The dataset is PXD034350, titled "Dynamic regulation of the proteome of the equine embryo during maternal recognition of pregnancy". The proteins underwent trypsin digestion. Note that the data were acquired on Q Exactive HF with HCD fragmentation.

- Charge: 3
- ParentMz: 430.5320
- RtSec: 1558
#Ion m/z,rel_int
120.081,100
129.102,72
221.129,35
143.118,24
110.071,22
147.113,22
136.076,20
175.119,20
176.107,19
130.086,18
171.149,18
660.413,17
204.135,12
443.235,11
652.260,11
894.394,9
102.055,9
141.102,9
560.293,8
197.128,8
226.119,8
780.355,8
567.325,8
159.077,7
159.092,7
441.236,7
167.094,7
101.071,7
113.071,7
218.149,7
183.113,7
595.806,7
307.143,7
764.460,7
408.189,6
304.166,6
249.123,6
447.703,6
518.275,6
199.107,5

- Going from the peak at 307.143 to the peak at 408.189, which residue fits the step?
  A difference of 101.046 is observed; it matches threonine (T), residue mass 101.048.

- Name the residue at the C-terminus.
  Lysine, symbol K.

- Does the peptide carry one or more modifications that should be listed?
  Yes, this peptide has carbamidomethylation on C9.

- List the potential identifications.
  1. FTFNKEDTC(cam)K | 0.99

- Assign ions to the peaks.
  102.055 [immonium E], 120.081 [immonium F], 129.102 [y1-H2O], 130.086 [y1-NH3], 147.113 [y1], 221.129 [a2], 249.123 [b2], 307.143 [y2], 408.189 [y3], 447.703 [y7(2+)], 652.260 [y5], 780.355 [y6], 894.394 [y7]

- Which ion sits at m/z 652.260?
  m/z 652.260 is labelled y5, which refers to the last 5 residues (EDTCK), charge 1+.

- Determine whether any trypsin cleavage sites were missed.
  Cleavage was missed after K5, for a total of 1.

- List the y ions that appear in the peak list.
  y1, y2, y3, y5, y6 and y7.